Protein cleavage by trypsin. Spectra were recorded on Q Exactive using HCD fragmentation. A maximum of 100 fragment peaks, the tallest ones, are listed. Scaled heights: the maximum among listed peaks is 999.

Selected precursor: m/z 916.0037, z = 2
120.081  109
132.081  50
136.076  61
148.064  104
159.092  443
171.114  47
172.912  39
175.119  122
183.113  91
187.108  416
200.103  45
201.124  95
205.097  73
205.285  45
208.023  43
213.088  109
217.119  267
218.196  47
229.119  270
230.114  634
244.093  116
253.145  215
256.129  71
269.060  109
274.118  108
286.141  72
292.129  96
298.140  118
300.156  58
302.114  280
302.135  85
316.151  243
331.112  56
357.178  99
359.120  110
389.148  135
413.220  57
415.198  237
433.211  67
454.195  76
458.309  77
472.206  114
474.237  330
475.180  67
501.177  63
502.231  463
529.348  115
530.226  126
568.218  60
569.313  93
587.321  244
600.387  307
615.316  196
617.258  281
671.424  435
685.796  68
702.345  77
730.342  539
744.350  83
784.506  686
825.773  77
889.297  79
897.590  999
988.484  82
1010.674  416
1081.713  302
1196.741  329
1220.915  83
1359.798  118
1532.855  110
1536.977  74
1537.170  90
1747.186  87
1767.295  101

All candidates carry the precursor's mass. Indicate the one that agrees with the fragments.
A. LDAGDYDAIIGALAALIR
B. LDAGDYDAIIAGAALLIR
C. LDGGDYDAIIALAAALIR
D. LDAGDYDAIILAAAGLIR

Result: D, LDAGDYDAIILAAAGLIR.

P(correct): 0.99
Identified fragments: immonium Y (136.076); y1 (175.119); int(AAG) (200.103); a2 (201.124); b2 (229.119); int(DAG) (244.093); b3 (300.156); b4 (357.178); int(DAGD) (359.120); b5-H2O (454.195); y4 (458.309); b5 (472.206); y5 (529.348); y6 (600.387); b6-H2O (617.258); y7 (671.424); y8 (784.506); y9 (897.590); y10 (1010.674); y11 (1081.713); y12 (1196.741); y13 (1359.798)